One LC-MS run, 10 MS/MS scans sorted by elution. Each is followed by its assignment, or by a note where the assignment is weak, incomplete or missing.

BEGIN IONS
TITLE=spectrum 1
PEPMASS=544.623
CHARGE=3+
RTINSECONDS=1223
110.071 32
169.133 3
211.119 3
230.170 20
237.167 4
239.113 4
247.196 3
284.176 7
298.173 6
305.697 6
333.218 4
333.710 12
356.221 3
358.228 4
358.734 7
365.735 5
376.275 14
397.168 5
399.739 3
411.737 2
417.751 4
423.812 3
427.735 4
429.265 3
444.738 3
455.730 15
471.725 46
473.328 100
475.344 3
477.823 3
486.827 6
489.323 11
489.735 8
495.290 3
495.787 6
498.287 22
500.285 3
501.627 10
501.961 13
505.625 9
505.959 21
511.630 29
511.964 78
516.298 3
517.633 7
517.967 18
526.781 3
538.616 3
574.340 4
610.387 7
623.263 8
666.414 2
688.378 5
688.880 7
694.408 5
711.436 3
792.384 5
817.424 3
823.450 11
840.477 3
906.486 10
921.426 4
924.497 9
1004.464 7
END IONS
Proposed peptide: (+229.16)-QAS(+79.97)PVQTHPK(+229.16) via the M+1 peak (prob. 0.55)
Interpreted peaks:
ion	m/z
y2	473.328
immonium H	110.071
b3-H3PO4	498.287
intact tag	230.170
y1	376.275
b7-NH3	1004.464
y3	610.387
y3^2	305.697
b5-H3PO4	694.408
b5	792.384
y2^2	237.167
b1	358.228
precursor-NH3^3	538.616
y4^2	356.221
b2	429.265
y4	711.436
y5-NH3^2	411.737

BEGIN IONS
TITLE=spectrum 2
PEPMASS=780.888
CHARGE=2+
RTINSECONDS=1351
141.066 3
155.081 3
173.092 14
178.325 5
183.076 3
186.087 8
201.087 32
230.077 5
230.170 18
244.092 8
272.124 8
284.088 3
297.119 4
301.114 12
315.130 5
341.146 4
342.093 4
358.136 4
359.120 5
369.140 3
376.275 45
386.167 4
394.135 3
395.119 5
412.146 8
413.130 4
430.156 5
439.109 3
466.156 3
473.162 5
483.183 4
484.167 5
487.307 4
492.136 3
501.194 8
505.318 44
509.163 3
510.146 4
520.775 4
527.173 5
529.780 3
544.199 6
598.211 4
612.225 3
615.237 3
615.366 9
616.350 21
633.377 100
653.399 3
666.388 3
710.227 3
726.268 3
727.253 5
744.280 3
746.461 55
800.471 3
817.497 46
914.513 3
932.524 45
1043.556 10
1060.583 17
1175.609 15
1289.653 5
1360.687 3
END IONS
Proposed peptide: AEANDQDAIQEK(+229.16) (prob. 0.99)
Theoretical neutral mass: 1559.7630 Da
Matched intensity: 87%
From protein: Myotilin (Myot, Q9JIF9)
Species: Mus musculus
Residues the ladder does not order: A1-E2
Interpreted peaks:
ion	m/z
y3	633.377
y4	746.461
y5	817.497
y1	376.275
y6	932.524
y2	505.318
b2	201.087
y3-NH3	616.350
intact tag	230.170
y7	1060.583
y8	1175.609
a2	173.092
internal AND	301.114
y7-NH3	1043.556
y3-H2O	615.366
b5	501.194
b3	272.124
internal DQ	244.092
internal AN	186.087
internal DQD	359.120
internal EAND	430.156
internal EAN	315.130
b7-NH3	727.253
y9	1289.653
internal NDQD	473.162
internal ND	230.077
b5-NH3	484.167
b5-H2O	483.183
b4	386.167
y2-H2O	487.307
internal NDQ	358.136
internal EAN-H2O	297.119
b6-NH3	612.225
b4-NH3	369.140
y6-H2O	914.513
y5-NH3	800.471
b7	744.280
b7-H2O	726.268
y10	1360.687
b2-H2O	183.076

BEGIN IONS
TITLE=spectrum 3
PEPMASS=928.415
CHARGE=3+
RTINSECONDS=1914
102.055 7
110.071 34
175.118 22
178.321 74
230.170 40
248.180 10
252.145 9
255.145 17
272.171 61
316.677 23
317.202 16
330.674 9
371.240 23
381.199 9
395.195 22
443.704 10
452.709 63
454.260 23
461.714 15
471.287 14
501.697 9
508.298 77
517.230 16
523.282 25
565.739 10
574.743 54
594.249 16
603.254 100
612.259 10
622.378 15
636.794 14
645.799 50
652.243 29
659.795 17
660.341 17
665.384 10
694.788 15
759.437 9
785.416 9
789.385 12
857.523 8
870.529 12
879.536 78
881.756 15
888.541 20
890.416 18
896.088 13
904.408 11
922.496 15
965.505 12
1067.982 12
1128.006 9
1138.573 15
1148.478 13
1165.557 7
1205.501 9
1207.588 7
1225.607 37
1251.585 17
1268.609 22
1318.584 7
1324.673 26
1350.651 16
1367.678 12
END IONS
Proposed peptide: (+229.16)-SHS(+79.97)HEDEDGIVSSEYHRHVPR via the M+1 peak (prob. 0.95)
Theoretical neutral mass: 2781.2459 Da
Matched intensity: 51%
From protein: Histidine rich calcium binding protein (Hrc, G5E8J6)
Species: Mus musculus
Residues the ladder does not order: S3-D6, E7-G9, I10-R17
Interpreted peaks:
ion	m/z
b3-H2O	603.254
y4	508.298
b6-H3PO4^2	452.709
y2	272.171
b8-H3PO4^2	574.743
intact tag	230.170
immonium H	110.071
b9^2	652.243
b3-H3PO4	523.282
b2	454.260
y3	371.240
b5-H3PO4^2	395.195
y1	175.118
y2-NH3	255.145
b10-H3PO4^2	659.795
b4-H3PO4	660.341
b1	317.202
b7-H3PO4^2	517.230
b8-H3PO4	1148.478
b5-H3PO4	789.385
b6-H3PO4	904.408
b4-H3PO4^2	330.674
b9-H3PO4	1205.501
b6^2	501.697
immonium E	102.055
b10-H3PO4	1318.584

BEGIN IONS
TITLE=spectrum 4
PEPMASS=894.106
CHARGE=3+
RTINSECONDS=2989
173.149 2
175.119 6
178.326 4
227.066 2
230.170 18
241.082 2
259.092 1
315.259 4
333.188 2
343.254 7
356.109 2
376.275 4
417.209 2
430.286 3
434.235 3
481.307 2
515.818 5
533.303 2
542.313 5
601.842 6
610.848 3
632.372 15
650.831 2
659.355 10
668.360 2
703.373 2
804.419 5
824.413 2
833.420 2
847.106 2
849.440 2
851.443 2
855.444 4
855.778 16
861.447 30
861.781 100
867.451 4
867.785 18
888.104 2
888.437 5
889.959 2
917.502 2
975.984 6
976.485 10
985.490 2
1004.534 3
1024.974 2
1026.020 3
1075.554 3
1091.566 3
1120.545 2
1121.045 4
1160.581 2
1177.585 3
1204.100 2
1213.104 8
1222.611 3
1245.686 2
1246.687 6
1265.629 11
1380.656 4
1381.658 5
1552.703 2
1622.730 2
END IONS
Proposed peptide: (+229.16)-LSSSK(+229.16)SGDN(+0.98)S(+79.97)SSSLGDVVTGTR (prob. 0.90)
Theoretical neutral mass: 2679.3006 Da
Matched intensity: 42%
From protein: Voltage-dependent L-type calcium channel subunit beta-1 (Cacnb1, Q8R3Z5)
Species: Mus musculus
Residues the ladder does not order: S3-K5, S6-D8, S10-S11, G15-D16, G20-T21
Interpreted peaks:
ion	m/z
precursor-H3PO4^3	861.447
intact tag	230.170
y6	632.372
b16-H3PO4^2 isotope	976.485
b9-H2O^2	659.355
b1	343.254
b16-H3PO4^2	975.984
y1	175.119
b8-H2O^2	601.842
y8	804.419
b6-H2O^2	515.818
precursor-NH3^3	888.437
y21-H3PO4^2 isotope	1121.045
a1	315.259
b2	430.286
y4	434.235
y10	1004.534
b8^2	610.848
y11	1091.566
y21-H3PO4^2	1120.545
b5^2	481.307
y4-NH3	417.209
y5	533.303
b9^2	668.360
y9	917.502
b13-H3PO4^2	833.420
y3	333.188
b16^2	1024.974
precursor-H2O^3	888.104
b14-H3PO4^2	889.959
y12-H2O	1160.581

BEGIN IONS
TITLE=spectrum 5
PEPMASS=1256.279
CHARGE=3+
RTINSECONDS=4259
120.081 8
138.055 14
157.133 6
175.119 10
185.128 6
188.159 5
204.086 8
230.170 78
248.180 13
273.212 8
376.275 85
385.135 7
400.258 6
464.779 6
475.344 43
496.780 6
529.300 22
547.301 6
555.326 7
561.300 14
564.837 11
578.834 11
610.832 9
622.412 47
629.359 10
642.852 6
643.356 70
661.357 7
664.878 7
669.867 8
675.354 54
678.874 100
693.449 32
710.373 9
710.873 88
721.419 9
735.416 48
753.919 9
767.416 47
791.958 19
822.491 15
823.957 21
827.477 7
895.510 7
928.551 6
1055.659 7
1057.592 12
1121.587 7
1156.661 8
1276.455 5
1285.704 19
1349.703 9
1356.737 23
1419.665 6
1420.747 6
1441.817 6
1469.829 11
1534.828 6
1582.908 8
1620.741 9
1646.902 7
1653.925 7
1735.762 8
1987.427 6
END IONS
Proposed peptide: (+229.16)-M(+15.99)K(+229.16)EEEVEALLAGQEDSN(+0.98)GC(+45.99)INYEAFVK(+229.16) (prob. 0.65); else (+229.16)-M(+15.99)K(+229.16)EEEVEALLAGQEDSNGC(+45.99)IN(+0.98)YEAFVK(+229.16) (prob. 0.20)
Positional isomers that this scan does not fully resolve.
From protein: Myosin light chain 1/3, skeletal muscle isoform (Myl1, P05977)
Species: Mus musculus
Interpreted peaks under the best match:
ion	m/z
b8^2	710.873
y1	376.275
intact tag	230.170
b7^2	675.354
b9^2	767.416
y3	622.412
y2	475.344
y4	693.449
b8-CH4SO	1356.737
b10^2	823.957
b7-CH4SO	1285.704
y5	822.491
b5^2	561.300
b5-CH4SO	1057.592
b9-CH4SO	1469.829
b7	1349.703
b6^2	610.832
b10-CH4SO	1582.908
b6-CH4SO	1156.661
immonium F	120.081
b5	1121.587
b10	1646.902
b4-CH4SO	928.551
b8	1420.747
internal AL-CO	157.133
internal AL	185.128
b4^2	496.780

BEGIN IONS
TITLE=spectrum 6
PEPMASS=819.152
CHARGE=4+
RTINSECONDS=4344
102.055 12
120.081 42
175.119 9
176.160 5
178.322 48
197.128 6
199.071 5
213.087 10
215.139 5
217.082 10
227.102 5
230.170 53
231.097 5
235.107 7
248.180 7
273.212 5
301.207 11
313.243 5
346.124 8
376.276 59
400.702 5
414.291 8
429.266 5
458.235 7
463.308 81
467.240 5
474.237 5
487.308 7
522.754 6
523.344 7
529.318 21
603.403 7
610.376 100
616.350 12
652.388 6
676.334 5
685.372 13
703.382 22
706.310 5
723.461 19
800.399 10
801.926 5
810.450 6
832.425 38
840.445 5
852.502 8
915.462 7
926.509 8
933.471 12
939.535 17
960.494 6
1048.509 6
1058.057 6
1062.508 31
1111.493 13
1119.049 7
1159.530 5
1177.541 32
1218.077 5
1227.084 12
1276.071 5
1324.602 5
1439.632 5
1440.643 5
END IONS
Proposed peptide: (+229.16)-AIDSSETEDFDS(+79.97)EK(+229.16)EISQ(+0.98)IFSK(+229.16) (prob. 0.90)
Theoretical neutral mass: 3272.5834 Da
Matched intensity: 78%
From protein: Palladin (Palld, Q9ET54)
Species: Mus musculus
Residues the ladder does not order: S12-E15
Interpreted peaks:
ion	m/z
y3	610.376
y2	463.308
y1	376.276
intact tag	230.170
immonium F	120.081
b6	832.425
b9	1177.541
b8	1062.508
b5	703.382
b3	529.318
y4	723.461
y6	939.535
b5-H2O	685.372
b15^2	1111.493
immonium E	102.055
b4	616.350
b18-H3PO4^2	1227.084
b7	933.471
b1	301.207
internal SE	217.082
internal ET-H2O	213.087
y5	852.502
b2	414.291
y12-H3PO4^2	926.509
internal TED	346.124
b16-H3PO4^2	1119.049
internal EK(+229.16)	487.308
b7-H2O	915.462
internal FS	235.107
a1	273.212
internal ET	231.097
b18^2	1276.071
b11 isotope	1440.643
internal SE-H2O	199.071
b9-H2O	1159.530
b10	1324.602
b11	1439.632

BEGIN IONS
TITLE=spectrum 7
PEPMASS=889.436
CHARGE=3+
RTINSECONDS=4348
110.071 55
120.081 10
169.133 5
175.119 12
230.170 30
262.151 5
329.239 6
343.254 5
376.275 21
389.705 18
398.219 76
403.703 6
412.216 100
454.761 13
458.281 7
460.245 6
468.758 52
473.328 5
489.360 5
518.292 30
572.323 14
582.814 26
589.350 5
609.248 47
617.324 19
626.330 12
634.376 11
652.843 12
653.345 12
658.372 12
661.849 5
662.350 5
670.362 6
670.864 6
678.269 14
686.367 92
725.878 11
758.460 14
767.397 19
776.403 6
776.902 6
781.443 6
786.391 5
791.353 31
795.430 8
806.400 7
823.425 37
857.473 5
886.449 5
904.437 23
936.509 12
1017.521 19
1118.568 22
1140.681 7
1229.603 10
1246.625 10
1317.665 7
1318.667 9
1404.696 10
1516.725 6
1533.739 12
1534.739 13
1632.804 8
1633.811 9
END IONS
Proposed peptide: (+229.16)-VENNHLVQSAQTLLLS(+79.97)PC(+45.99)TSR via the M+1 peak (prob. 0.99)
Theoretical neutral mass: 2664.2968 Da
Matched intensity: 68%
From protein: Alpha-protein kinase 3 (Alpk3, Q924C5)
Species: Mus musculus
Residues the ladder does not order: Q8-S16, P17-T19
Interpreted peaks:
ion	m/z
b5^2	412.216
b4	686.367
immonium H	110.071
b6^2	468.758
y5	609.248
b5	823.425
y7-H3PO4	791.353
intact tag	230.170
b7^2	518.292
y8-H3PO4	904.437
y10-H3PO4	1118.568
y9-H3PO4	1017.521
b12-NH3^2	767.397
b9-NH3^2	617.324
y6-H3PO4	678.269
b3	572.323
a4	658.372
b10-NH3^2 isotope	653.345
y1	175.119
b10-NH3^2	652.843
b6	936.509
y11-H3PO4	1246.625
y13-H3PO4	1404.696
y12-H3PO4 isotope	1318.667
a5	795.430
b5-NH3	806.400
y12-H3PO4	1317.665
b2	458.281
b1	329.239
b5-NH3^2	403.703
b6-NH3^2	460.245
y2	262.151

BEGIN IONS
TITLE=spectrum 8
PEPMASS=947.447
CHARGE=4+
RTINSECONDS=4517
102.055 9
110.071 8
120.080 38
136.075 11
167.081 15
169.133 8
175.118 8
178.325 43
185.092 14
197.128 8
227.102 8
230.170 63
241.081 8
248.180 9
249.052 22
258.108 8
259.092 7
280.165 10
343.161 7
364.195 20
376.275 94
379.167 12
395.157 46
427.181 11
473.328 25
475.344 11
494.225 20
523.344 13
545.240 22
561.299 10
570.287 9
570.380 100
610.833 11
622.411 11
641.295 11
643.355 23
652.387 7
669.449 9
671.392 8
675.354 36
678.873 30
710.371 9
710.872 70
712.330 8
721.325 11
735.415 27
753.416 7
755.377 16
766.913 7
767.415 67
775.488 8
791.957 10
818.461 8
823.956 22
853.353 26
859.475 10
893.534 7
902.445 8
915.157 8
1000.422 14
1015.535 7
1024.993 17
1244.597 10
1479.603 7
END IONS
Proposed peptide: (+229.16)-C(+45.99)PS(+79.97)PLFLDNVPSIPVEDDENQN(+0.98)NHSVPPK(+229.16) (prob. 0.30); else (+229.16)-C(+45.99)PS(+79.97)PLFLDNVPSIPVEDDENQNN(+0.98)HSVPPK(+229.16) (prob. 0.30); else (+229.16)-C(+45.99)PS(+79.97)PLFLDNVPSIPVEDDEN(+0.98)QNNHSVPPK(+229.16) (prob. 0.25); else (+229.16)-C(+45.99)PS(+79.97)PLFLDNVPSIPVEDDENQ(+0.98)NNHSVPPK(+229.16) (prob. 0.05)
From protein: Interleukin-1 receptor-associated kinase 3 (Irak3, Q8K4B2)
Species: Mus musculus
Interpreted peaks under the best match:
ion	m/z
y3	570.380
y1	376.275
intact tag	230.170
immonium F	120.080
b5	853.353
y2	473.328
b3-H3PO4	545.240
y16^2	1024.993
b5-H3PO4	755.377
b6	1000.422
b1	379.167
b9-H3PO4	1244.597
immonium E	102.055
y4	669.449
immonium H	110.071
b6-H3PO4	902.445
internal LDN	343.161
b7-H3PO4	1015.535
y6	893.534

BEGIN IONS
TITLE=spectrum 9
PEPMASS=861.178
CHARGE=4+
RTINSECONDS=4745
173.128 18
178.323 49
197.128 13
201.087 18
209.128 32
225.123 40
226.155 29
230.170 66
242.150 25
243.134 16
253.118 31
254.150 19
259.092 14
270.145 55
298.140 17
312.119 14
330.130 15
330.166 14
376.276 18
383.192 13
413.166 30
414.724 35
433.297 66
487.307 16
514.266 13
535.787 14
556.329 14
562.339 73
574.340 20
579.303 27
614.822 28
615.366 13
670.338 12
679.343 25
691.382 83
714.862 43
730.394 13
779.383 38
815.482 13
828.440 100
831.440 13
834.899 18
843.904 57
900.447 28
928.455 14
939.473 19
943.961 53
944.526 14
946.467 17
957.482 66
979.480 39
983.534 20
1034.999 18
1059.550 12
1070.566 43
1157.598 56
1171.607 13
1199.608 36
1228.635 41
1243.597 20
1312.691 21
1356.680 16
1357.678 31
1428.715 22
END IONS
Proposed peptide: (+229.16)-DATGPEVGSGVAGMLDITGGIAHGDS(-18.01)AMGTEK(+229.16) (prob. 0.15); else (+229.16)-DATGPEVGSGVAGMLDITGGIAHGDSAMGTE(-18.01)K(+229.16) (prob. 0.10); else (+229.16)-DATGPEVGSGVAGMLDITGGIAHGDSAMGT(-18.01)EK(+229.16) (prob. 0.05); else (+229.16)-DATGPEVGSGVAGMLDITGGIAHGD(-18.01)SAMGTEK(+229.16) (prob. 0.05)
Positional isomers that this scan does not fully resolve.
Interpreted peaks under the best match:
ion	m/z
intact tag	230.170
b11	1199.608
y10	1243.597
y1	376.276
y2-H2O	487.307
y22^2	1171.607

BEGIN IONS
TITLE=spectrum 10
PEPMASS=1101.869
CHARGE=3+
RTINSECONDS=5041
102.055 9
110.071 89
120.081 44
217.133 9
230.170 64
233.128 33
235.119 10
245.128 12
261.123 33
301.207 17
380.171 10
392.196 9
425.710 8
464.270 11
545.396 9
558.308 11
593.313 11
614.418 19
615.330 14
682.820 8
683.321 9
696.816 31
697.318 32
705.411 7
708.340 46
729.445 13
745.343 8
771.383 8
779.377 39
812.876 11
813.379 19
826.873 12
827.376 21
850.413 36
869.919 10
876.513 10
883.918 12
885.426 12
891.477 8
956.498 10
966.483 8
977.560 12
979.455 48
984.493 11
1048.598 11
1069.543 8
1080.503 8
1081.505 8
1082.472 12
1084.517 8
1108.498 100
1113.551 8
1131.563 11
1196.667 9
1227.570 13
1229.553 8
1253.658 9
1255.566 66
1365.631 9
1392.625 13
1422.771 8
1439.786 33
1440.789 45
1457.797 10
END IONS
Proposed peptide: (+229.16)-AYEDAAEEFHPYIPFFATFDS(+79.97)K(+229.16)VA (prob. 0.70); else (+229.16)-AYEDAAEEFHPYIPFFAT(+79.97)FDSK(+229.16)VA (prob. 0.30)
Positional isomers that this scan does not fully resolve.
From protein: Calsequestrin-1 (Casq1, O09165)
Species: Mus musculus
Interpreted peaks under the best match:
ion	m/z
b8	1108.498
immonium H	110.071
b9	1255.566
intact tag	230.170
b7	979.455
b4	708.340
immonium F	120.081
b5	779.377
b6	850.413
internal PY-CO	233.128
internal PY	261.123
b10^2 isotope	697.318
b10^2	696.816
b12^2 isotope	827.376
b1	301.207
b10	1392.625
a9	1227.570
b12^2	826.873
internal PF	245.128
b3	593.313
b2	464.270
internal HP	235.119
immonium E	102.055
internal PFF	392.196
internal PF-CO	217.133
a8 isotope	1081.505
a8	1080.503
b11^2	745.343

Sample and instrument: Origin (species): Mus musculus. Recorded for this sample: strain: C57BL/6J; material: quadriceps muscle; extract: TiO2 phosphopeptide enrichment (acetyl-lysine flow-through); sex: female; mixed groups: young, aged, aged + Corylin, pooled reference. The protein sample was treated with trypsin for digestion. For these measurements the instrument was Orbitrap Fusion Lumos.